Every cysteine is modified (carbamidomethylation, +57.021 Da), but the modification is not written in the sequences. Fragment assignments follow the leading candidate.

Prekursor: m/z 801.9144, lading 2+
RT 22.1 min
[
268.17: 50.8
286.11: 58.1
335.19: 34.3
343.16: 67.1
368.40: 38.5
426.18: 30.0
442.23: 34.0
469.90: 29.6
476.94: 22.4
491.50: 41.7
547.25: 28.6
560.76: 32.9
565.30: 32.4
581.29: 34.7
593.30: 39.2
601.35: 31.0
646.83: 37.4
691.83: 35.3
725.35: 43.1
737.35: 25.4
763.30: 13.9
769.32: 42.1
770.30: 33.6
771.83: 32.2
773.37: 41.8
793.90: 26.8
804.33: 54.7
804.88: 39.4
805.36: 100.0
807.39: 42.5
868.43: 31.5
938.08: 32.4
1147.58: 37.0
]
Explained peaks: 1147.58 y11+, 343.16 b3+ +DQV, 593.30 b5+ +LH, 737.35 b7+ +SG
Call: DQVLHSGEGPIHSVK (0.90)
PTMs: none; Chemical formula: C69H111N21O23; Theoretical neutral mass: 1601.8162 Da; Precursor mass error: -1.2 ppm; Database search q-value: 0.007; Residues whose order the peaks leave open: D1-V3, S6-G7, E8-K15

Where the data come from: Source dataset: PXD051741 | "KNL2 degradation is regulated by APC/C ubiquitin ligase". The sample was sourced from Arabidopsis thaliana. Experimental condition: extract: IgG bead affinity purification, in-gel tryptic digest. The protease here was trypsin. Instrument: maXis.